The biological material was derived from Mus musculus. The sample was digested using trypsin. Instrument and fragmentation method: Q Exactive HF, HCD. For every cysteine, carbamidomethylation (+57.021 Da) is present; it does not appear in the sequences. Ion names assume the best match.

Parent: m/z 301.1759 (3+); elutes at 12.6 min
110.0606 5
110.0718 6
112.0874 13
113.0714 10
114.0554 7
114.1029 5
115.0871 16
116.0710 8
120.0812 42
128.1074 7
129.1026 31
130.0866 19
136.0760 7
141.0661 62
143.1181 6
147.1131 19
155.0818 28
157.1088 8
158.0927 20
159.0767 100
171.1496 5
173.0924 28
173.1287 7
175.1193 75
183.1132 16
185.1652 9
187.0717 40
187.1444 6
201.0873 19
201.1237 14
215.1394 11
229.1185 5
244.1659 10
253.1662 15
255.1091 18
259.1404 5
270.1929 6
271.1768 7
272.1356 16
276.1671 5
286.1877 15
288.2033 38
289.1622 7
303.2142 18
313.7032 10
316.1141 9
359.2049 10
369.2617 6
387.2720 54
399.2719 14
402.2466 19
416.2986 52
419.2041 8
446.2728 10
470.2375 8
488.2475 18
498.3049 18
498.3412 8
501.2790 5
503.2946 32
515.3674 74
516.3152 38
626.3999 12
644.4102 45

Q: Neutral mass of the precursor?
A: Multiplying (m/z − 1.00728) by 3 gives a neutral mass of 900.506 Da.

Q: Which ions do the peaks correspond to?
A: {"y1 +K": 147.11, "y2 +R": 303.21, "y3 +L": 416.30, "y4 +V": 515.37, "y5 +E": 644.41, "b2 +AD": 187.07, "y1-H2O": 129.10, "y1-NH3": 130.09, "y2-NH3": 286.19, "y3-NH3": 399.27, "y4-NH3": 498.34, "y5-H2O": 626.40, "y5-H2O 2+": 313.70, "a2": 159.08, "internal DAE": 316.11, "internal VLR": 369.26, "internal EVLR": 498.30, "imm R-NH3": 112.09}

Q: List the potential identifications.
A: ADAEVLRK
Certainty: 99%

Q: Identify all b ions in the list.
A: b2.